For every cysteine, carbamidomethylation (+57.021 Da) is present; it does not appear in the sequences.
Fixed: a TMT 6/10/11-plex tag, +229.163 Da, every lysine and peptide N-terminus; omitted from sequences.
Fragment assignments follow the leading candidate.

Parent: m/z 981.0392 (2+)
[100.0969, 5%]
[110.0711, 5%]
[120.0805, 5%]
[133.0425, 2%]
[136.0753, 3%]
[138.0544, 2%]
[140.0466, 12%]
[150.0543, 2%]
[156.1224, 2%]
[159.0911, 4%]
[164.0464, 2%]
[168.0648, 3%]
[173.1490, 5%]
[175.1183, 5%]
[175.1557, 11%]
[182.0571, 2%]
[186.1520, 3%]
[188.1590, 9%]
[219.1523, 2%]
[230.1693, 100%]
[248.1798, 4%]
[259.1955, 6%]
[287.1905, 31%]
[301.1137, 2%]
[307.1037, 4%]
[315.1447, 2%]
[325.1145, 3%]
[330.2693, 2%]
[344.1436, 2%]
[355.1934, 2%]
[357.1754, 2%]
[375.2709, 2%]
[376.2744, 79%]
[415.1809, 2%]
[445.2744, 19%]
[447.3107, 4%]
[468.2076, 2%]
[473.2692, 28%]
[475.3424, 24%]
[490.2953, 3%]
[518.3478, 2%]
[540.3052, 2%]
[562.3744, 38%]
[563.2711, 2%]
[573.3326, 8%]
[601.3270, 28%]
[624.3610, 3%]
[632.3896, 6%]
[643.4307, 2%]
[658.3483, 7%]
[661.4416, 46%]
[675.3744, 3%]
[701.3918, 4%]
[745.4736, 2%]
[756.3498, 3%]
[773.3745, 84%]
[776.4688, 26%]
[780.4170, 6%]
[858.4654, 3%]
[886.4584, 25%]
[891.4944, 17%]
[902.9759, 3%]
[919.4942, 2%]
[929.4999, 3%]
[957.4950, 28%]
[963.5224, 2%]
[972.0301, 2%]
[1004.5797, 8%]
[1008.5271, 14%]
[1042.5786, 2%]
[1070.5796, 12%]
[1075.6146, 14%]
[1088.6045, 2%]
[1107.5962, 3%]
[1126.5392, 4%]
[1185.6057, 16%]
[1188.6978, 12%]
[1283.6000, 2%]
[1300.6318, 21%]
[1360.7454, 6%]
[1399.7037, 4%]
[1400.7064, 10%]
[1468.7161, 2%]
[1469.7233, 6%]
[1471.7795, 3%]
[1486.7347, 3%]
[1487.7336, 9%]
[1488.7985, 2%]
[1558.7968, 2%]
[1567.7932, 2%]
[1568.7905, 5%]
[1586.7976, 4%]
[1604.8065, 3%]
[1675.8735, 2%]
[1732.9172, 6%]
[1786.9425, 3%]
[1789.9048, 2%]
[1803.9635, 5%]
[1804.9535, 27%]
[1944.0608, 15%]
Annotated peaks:
* 376.2744 = y1
* 475.3424 = y2
* 562.3744 = y3
* 661.4416 = y4
* 776.4688 = y5
* 891.4944 = y6
* 1004.5797 = y7
* 1075.6146 = y8
* 1188.6978 = y9
* 1360.7454 = y11
* 1488.7985 = y12
* 287.1905 = b1
* 473.2692 = b2
* 601.3270 = b3
* 658.3483 = b4
* 773.3745 = b5
* 886.4584 = b6
* 957.4950 = b7
* 1070.5796 = b8
* 1185.6057 = b9
* 1300.6318 = b10
* 1399.7037 = b11
* 1486.7347 = b12
* 643.4307 = y4-H2O
* 1471.7795 = y12-NH3
* 756.3498 = b5-NH3
* 1283.6000 = b10-NH3
* 1468.7161 = b12-H2O
* 1567.7932 = b13-H2O
* 259.1955 = a1
* 445.2744 = a2
* 573.3326 = a3
* 858.4654 = a6
* 929.4999 = a7
* 1042.5786 = a8
* 972.0301 = parent-H2O^2+
* 301.1137 = int(QGD)
* 315.1447 = int(WQ)
* 344.1436 = int(IDD)
* 357.1754 = int(GDIA)
* 415.1809 = int(AIDD)
* 159.0911 = imm. W
* 230.1693 = whole tag
Best candidate: GWQGDIAIDDVSVK (confidence 0.99)
Modified residues: only the fixed ones
Calculated mass: 1960.0671 Da
Matched intensity: 74%
Backbone bonds with an ion: 13 of 13
Source protein: Metalloendopeptidase (NEMVEDRAFT_v1g157638, A7REP7)
Position in protein: 356-369
Species: Nematostella vectensis
Precursor neutral mass: 1960.064 Da
Residues the ladder does not order: none

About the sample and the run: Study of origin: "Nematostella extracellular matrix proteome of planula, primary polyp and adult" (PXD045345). Sample from Nematostella vectensis. Recorded for this sample: material: decellularized mesoglea (extracellular matrix). The protease here was trypsin. What were the spectra measured on? Q Exactive.